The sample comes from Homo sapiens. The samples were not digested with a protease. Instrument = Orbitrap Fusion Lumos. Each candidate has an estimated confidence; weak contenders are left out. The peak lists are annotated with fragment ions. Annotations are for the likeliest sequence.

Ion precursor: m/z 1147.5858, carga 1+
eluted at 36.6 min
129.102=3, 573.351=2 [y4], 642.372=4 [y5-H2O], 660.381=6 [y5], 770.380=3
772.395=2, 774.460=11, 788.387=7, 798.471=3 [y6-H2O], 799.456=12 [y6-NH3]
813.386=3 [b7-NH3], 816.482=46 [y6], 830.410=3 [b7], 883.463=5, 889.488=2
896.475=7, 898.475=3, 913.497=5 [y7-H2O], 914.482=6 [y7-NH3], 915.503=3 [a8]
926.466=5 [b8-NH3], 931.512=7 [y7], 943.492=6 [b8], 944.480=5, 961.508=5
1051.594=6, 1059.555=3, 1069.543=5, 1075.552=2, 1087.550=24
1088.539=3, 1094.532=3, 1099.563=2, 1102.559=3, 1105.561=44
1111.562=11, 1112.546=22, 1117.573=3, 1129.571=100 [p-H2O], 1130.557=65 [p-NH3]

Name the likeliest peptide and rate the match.
1. SEDRSVRIW - 99%

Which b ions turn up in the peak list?
b7 and b8.